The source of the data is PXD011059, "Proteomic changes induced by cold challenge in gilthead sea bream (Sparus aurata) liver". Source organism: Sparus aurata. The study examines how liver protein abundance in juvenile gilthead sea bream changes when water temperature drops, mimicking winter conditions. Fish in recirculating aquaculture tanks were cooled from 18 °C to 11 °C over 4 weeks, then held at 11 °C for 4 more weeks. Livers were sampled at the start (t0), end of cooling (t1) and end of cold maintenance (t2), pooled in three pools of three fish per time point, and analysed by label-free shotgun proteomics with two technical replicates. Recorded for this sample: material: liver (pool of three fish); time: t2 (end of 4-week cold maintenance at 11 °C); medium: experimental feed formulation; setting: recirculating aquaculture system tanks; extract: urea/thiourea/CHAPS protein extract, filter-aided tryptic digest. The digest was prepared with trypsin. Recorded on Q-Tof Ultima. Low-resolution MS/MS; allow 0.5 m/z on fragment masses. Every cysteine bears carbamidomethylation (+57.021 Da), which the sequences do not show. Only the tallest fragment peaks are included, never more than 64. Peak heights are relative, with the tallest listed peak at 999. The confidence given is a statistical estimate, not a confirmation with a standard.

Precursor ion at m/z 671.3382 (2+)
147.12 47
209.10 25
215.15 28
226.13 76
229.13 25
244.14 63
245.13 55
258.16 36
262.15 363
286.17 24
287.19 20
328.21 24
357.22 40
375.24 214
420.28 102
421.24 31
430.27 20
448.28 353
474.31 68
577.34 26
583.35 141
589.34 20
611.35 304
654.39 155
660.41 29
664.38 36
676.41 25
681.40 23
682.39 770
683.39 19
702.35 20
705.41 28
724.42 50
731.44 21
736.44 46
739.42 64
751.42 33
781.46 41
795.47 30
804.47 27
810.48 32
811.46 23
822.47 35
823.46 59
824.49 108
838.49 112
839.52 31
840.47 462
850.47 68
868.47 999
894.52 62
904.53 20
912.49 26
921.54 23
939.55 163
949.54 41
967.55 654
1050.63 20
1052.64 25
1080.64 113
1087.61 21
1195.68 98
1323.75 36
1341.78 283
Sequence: (+27.99)-GSFKYAWVLDK
Estimated probability: 0.90
Could also be: nothing close
Calculated monoisotopic mass: 1340.6765 Da | Intensity explained: 77% | Order not shown by the fragments: G1-K4
Assigned peaks:
y1: 147.12
y2: 262.15
y3: 375.24
y4: 474.31
y5: 660.41
y6: 731.44
y7: 894.52
b4: 448.28
b5: 611.35
b6: 682.39
b7: 868.47
b8: 967.55
b9: 1080.64
b10: 1195.68
y2-H2O: 244.14
b4-H2O: 430.27
b6-H2O: 664.38
b7-H2O: 850.47
b8-H2O: 949.54
a4: 420.28
a5: 583.35
a6: 654.39
a7: 840.47
a8: 939.55
a9: 1052.64
b6 isotope: 683.39